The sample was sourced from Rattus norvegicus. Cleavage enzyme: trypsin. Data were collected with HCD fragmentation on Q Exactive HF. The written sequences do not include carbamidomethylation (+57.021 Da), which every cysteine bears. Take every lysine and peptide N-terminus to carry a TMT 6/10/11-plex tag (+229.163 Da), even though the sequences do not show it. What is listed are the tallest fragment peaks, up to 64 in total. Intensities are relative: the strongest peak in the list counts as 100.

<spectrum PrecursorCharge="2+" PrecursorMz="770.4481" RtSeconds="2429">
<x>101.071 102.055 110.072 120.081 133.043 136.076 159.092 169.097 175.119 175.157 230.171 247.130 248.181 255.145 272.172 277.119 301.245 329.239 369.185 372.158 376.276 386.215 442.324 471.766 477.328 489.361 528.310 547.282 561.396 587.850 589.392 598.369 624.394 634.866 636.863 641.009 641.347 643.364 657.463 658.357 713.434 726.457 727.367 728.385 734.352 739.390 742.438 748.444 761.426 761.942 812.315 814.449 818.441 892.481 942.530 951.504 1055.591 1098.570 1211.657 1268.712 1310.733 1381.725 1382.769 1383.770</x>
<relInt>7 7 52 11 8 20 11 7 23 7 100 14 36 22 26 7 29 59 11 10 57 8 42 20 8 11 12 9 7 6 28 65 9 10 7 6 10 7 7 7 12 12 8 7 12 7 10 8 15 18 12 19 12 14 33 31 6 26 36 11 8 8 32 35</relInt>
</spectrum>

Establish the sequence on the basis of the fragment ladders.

The precursor's neutral mass is 1538.882 Da, given m/z 770.4481 and charge 2+.

y ions in order from the C-terminus, measured from water plus a proton (19.018):
y1 175.119: +156.101 = R
y2 272.172: +97.053 = P
y3 386.215: +114.043 = N
y5 598.369: +212.154 = a gap that may be L/I + V (this step gives no order)
y7 814.449: +216.080 = a gap that may be D + T, or E + S (this step gives no order)
y8 951.504: +137.055 = H
y9 1098.570: +147.066 = F
y10 1211.657: +113.087 = L/I
What remains between the final y ion and the whole peptide (MH+)? 328.23 = V with the terminal +229.16

b series | from N-terminus | start H+ (1.007):
b1 329.239: +328.232 = V with the terminal +229.16
b2 442.324: +113.085 = L/I
b3 589.392: +147.068 = F
b4 726.457: +137.065 = H
b6 942.530: +216.073 = a gap that may be D + T, or E + S (this step gives no order)
b 1268.712: +326.182 = a gap, not read here
MH+ - H2O - last b ion: 253.17 = a gap that may be P + R (this step gives no order)

These singly charged ions give only part of the sequence: VLFH[216.073][212.154]NPR. Mass does not tell L from I, so L stands for either.

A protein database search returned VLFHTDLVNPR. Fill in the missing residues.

TD weighs 216.075, for the gap of 216.073.
LV weighs 212.152, for the gap of 212.154.
Whole peptide: calculated 1538.877 Da, measured 1538.882.

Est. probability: 99%
Peak assignments: 230.171 = whole tag, 598.369 = y5+, 329.239 = b1+, 110.072 = imm. H, 442.324 = b2+, 1211.657 = y10+, 942.530 = b6+, 951.504 = y8+, 301.245 = a1+, 589.392 = b3+, 272.172 = y2+, 1098.570 = y9+, 175.119 = y1+, 255.145 = y2-NH3+, 471.766 = b6++, 814.449 = y7+, 761.942 = p-NH3++, 528.310 = b7++, 726.457 = b4+, 369.185 = y3-NH3+, 120.081 = imm. F, 1268.712 = b9+, 634.866 = b9++, 386.215 = y3+, 561.396 = a3+